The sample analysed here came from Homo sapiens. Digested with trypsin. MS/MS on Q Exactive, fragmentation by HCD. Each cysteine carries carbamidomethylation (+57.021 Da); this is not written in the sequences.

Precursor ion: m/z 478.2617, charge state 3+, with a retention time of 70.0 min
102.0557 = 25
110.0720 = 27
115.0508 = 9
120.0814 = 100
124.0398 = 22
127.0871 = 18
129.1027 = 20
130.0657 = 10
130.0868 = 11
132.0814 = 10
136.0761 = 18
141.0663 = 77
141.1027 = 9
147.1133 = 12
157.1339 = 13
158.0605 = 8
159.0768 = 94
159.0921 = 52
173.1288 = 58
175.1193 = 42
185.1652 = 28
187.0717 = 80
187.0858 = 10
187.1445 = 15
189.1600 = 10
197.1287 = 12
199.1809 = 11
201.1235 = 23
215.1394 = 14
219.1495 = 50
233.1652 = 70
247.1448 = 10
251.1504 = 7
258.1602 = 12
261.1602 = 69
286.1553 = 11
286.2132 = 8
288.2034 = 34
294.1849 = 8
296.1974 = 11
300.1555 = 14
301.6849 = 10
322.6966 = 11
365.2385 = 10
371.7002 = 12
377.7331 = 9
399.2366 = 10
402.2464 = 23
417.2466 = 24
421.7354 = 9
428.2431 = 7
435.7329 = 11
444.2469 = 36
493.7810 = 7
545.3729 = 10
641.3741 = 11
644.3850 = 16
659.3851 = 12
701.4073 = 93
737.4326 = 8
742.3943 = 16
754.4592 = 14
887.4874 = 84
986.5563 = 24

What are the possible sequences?
1. GELFVWGK(gg)NIR	secure, 99%

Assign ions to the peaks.
imm(E) (102.0557); imm(F) (120.0814); a_2 (159.0768); imm(W) (159.0921); y_1 (175.1193); b_2 (187.0717); FV-CO internal (219.1495); LF-CO internal (233.1652); FV internal (247.1448); VW-CO internal (258.1602); LF internal (261.1602); VW internal (286.1553); y_2 (288.2034); b_3 (300.1555); y_4++ (322.6966); y_3 (402.2464); y_6-NH3++ (435.7329); y_6++ (444.2469); y_7++ (493.7810); y_4 (644.3850); y_5 (701.4073); y_6 (887.4874); y_7 (986.5563)

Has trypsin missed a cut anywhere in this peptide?
It has none.

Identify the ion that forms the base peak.
m/z 120.0814 is identified as imm(F), representing the immonium ion of phenylalanine.

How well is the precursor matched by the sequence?
The error is +0.7 ppm relative to the theoretical m/z of 478.2614.

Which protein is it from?
RCC1-like G exchanging factor-like protein (RCC1L, Q96I51), residues 413 to 423.